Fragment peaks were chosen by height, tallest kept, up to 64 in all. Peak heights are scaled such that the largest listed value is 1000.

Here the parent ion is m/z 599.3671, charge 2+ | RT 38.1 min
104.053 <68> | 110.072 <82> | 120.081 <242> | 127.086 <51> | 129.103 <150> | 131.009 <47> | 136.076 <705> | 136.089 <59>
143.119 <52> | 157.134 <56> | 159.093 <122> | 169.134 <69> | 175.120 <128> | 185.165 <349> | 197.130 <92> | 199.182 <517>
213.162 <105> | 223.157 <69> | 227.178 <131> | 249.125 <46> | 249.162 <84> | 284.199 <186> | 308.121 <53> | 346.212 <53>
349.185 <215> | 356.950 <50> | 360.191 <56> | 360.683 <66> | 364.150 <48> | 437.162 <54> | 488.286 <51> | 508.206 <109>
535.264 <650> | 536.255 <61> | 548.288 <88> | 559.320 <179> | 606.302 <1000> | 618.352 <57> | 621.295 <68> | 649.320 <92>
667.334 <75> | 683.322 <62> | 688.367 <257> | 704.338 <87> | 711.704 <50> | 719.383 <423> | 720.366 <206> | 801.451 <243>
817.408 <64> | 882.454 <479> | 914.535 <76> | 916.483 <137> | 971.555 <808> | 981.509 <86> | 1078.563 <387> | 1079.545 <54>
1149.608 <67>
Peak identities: 971.555 (y(9)); 199.182 (a(2)); 688.367 (y(6)); 801.451 (y(7)); 284.199 (b(3)); 559.320 (y(5)); 227.178 (b(2)); 175.120 (y(1)); 914.535 (y(8)); 488.286 (y(4))
Leading candidate: IIGLLEAAELR (prob. 0.99)
Monoisotopic mass: 1196.7129 Da
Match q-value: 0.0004
Protein match: Septum site-determining protein MinD (SAMN02745219_01489, A0A1M6FJB3)
Residues: 155-165
Order not fixed by the main ion series: A8-L10
Probable co-eluting peptide: LVSGYEAPVYIAWSSR, 3+, precursor 599.98. Ions: 213.162 (b(2)); 349.185 (y(3)); 535.264 (y(4)); 606.302 (y(5)); 649.320 (b(6)); 719.383 (y(6)); 882.454 (y(7)); 916.483 (b(9)); 1079.545 (b(10)); 1149.608 (y(10))

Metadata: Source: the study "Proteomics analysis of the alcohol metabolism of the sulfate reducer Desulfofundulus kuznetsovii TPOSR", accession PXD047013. The sample comes from Desulfofundulus sp. TPOSR. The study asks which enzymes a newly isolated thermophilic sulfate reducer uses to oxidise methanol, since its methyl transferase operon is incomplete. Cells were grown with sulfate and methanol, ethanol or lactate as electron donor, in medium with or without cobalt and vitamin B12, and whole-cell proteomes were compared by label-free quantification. For digestion, trypsin was used. Instrument used: Orbitrap Exploris 480. Fragmentation used: HCD.